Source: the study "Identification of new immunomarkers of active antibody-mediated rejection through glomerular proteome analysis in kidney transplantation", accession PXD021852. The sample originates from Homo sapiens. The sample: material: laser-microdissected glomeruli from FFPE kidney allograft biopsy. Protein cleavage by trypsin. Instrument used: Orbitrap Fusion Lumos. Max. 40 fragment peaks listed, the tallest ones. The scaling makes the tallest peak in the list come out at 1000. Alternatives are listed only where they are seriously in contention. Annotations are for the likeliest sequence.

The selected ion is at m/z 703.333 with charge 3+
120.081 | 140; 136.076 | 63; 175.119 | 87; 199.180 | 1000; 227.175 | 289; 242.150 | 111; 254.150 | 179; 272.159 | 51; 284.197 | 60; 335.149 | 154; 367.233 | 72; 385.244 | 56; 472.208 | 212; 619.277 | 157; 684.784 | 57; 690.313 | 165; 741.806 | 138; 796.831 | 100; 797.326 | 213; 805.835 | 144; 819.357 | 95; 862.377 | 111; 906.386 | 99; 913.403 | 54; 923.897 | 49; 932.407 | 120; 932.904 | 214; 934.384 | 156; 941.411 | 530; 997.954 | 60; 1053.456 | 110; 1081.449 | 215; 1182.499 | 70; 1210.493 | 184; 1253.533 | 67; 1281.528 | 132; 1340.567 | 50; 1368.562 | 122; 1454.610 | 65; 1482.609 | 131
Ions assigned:
mz,ion
175.119,y1 +R
335.149,y2 +C[Carbamidomethyl]
472.208,y3 +H
619.277,y4 +F
690.313,y5 +A
819.357,y6 +E
934.384,y7 +S[Formyl]
1081.449,y8 +F
1210.493,y9 +E
1281.528,y10 +A
1368.562,y11 +S
684.784,y11²⁺
1482.609,y12 +N
741.806,y12²⁺
805.835,y13²⁺ +Q
862.377,y14²⁺ +L
941.411,y16²⁺ +GT
997.954,y17²⁺ +I
227.175,b2 +II
284.197,b3 +G
385.244,b4 +T
796.831,y13-H2O²⁺
797.326,y13-NH3²⁺
932.407,y16-H2O²⁺
932.904,y16-NH3²⁺
367.233,b4-H2O
199.180,a2
242.150,internal-LQ
254.150,internal-IGT-H2O
272.159,internal-IGT
120.081,imm F
Top candidate: IIGTLQNSAEFS[Formyl]EAFHC[Carbamidomethyl]R, probability 50% / IIGTLQNS[Formyl]AEFSEAFHC[Carbamidomethyl]R, probability 40%
Too few site-determining ions to place the modification firmly.
Precursor neutral mass: 2106.977 Da